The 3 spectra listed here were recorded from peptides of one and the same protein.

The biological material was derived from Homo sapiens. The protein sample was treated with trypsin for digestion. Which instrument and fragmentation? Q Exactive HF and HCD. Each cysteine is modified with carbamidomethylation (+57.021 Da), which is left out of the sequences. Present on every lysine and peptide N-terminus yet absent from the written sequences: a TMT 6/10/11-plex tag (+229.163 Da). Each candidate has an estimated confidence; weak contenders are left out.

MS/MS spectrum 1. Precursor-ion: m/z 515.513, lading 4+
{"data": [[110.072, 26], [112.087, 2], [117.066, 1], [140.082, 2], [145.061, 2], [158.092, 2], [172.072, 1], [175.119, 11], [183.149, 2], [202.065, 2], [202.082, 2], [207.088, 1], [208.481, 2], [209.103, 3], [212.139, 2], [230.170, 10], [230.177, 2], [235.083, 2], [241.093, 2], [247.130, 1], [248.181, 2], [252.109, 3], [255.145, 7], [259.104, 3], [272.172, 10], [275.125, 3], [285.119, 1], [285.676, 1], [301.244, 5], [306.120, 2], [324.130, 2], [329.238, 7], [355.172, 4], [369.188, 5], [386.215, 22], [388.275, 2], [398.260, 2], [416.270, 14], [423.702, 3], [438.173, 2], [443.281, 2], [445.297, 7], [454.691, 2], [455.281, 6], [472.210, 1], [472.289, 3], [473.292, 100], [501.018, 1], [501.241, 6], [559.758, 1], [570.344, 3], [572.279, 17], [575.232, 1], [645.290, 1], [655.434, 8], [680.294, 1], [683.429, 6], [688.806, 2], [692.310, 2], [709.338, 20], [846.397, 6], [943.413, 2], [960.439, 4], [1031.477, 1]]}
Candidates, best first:
#1 VSGPLSGNSANHHADNPR (confidence 99%)
Interpreted peaks: [(110.072, "immonium H"), (112.087, "immonium R-NH3"), (117.066, "SG-CO internal"), (145.061, "SG internal"), (158.092, "y1-NH3"), (172.072, "GN internal"), (175.119, "y1"), (202.082, "NS internal"), (209.103, "HA internal"), (230.170, "intact tag"), (241.093, "SGN-H2O internal"), (247.130, "HH-CO internal"), (252.109, "NH internal"), (255.145, "y2-NH3"), (259.104, "SGN internal"), (272.172, "y2"), (275.125, "HH internal"), (301.244, "a1"), (324.130, "HAD internal"), (329.238, "b1"), (355.172, "y6++"), (369.188, "y3-NH3"), (386.215, "y3"), (388.275, "a2"), (398.260, "b2-H2O"), (416.270, "b2"), (423.702, "y7++"), (438.173, "HADN internal"), (445.297, "a3"), (455.281, "b3-H2O"), (472.210, "y8-NH3++"), (473.292, "b3"), (501.241, "y4"), (559.758, "y10++"), (570.344, "b4"), (572.279, "y5"), (645.290, "y12++"), (655.434, "a5"), (680.294, "y13-NH3++"), (683.429, "b5"), (688.806, "y13++"), (692.310, "y6-NH3"), (709.338, "y6"), (846.397, "y7"), (943.413, "y8-NH3"), (960.439, "y8"), (1031.477, "y9")]

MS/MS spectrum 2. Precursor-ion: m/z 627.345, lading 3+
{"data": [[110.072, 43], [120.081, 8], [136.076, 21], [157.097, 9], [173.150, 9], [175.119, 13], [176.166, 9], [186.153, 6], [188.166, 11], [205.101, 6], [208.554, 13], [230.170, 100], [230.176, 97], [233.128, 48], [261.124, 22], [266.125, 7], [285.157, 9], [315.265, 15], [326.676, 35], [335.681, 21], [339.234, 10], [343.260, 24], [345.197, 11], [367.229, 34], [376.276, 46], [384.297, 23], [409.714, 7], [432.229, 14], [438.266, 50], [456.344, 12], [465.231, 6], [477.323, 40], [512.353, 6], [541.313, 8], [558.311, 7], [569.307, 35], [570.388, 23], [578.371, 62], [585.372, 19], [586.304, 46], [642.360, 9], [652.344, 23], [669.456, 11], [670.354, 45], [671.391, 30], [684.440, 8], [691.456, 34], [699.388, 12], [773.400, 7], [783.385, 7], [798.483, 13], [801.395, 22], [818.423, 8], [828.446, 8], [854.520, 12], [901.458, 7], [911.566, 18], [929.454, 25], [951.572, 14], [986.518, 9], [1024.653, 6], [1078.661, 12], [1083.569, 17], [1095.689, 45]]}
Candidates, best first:
#1 HAMTMQPYLTTK (confidence 99%)
Interpreted peaks: [(110.072, "immonium H"), (136.076, "immonium Y"), (230.170, "intact tag"), (233.128, "PY-CO internal"), (261.124, "PY internal"), (285.157, "b3++"), (326.676, "b4-H2O++"), (335.681, "b4++"), (339.234, "a1"), (367.229, "b1"), (376.276, "y1"), (438.266, "b2"), (465.231, "b6++"), (477.323, "y2"), (541.313, "a3"), (569.307, "b3"), (578.371, "y3"), (642.360, "a4"), (652.344, "b4-H2O"), (670.354, "b4"), (691.456, "y4"), (773.400, "a5"), (783.385, "b5-H2O"), (801.395, "b5"), (854.520, "y5"), (901.458, "a6"), (929.454, "b6"), (951.572, "y6")]

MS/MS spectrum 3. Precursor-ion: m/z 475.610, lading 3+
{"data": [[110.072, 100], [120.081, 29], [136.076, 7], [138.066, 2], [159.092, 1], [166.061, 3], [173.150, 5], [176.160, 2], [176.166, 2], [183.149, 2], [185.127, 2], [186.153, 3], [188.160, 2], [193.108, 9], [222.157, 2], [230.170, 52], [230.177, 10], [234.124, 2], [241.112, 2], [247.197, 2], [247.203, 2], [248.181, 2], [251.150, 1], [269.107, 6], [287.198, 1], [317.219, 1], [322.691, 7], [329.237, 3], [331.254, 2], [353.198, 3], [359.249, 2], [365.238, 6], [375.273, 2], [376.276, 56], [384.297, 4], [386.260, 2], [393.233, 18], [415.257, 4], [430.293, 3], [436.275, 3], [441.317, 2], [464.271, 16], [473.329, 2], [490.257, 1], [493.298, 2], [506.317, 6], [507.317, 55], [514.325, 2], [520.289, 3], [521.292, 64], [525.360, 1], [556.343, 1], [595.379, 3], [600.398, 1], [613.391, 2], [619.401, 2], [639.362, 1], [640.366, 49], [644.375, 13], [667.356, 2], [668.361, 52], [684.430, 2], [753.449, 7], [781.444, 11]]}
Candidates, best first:
#1 YAGFIHMK (confidence 99%)
Interpreted peaks: [(110.072, "immonium H"), (120.081, "immonium F"), (136.076, "immonium Y"), (230.170, "intact tag"), (241.112, "HM-CO internal"), (251.150, "IH internal"), (269.107, "HM internal"), (322.691, "y3++"), (359.249, "y1-NH3"), (365.238, "a1"), (376.276, "y1"), (393.233, "b1"), (436.275, "a2"), (464.271, "b2"), (493.298, "a3"), (507.317, "y2"), (521.292, "b3"), (640.366, "a4"), (644.375, "y3"), (668.361, "b4"), (753.449, "a5"), (781.444, "b5")]

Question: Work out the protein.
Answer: Nipped-B-like protein (NIPBL, Q6KC79).